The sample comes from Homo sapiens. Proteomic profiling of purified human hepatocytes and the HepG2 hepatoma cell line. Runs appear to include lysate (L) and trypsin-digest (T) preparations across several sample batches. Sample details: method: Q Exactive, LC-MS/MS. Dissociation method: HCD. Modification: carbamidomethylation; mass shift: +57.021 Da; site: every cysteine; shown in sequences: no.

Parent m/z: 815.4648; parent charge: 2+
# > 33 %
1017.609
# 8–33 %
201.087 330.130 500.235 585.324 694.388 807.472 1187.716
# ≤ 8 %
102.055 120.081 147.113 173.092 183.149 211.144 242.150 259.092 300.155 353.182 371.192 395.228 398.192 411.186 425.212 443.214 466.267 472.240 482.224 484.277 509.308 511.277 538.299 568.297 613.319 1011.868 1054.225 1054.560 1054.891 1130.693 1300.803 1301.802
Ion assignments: y3 at 425.212 | y4 at 538.299 | y6 at 694.388 | y7 at 807.472 | y9 at 1017.609 | y9++ at 509.308 | y10 at 1130.693 | y11 at 1187.716 | y12 at 1300.803 | b2 at 201.087 | b3 at 330.130 | b4 at 443.214 | b5 at 500.235 | b6 at 613.319 | b5-H2O at 482.224 | a2 at 173.092 | a5 at 472.240 | a6 at 585.324 | int LP-CO at 183.149 | int LP at 211.144 | int EE at 259.092 | int ELG at 300.155 | imm E at 102.055 | y12 iso1 at 1301.802
Plausible peptides:
1. AEELGLPILGVLRSY | 99%
Elemental formula: C75H124N18O22
Theoretical neutral mass: 1628.9138 Da
Precursor error: +0.8 ppm
Matched intensity: 82%
From protein: 3-ketoacyl-CoA thiolase, peroxisomal (ACAA1, P09110)
Location: 293-307
Organism: Homo sapiens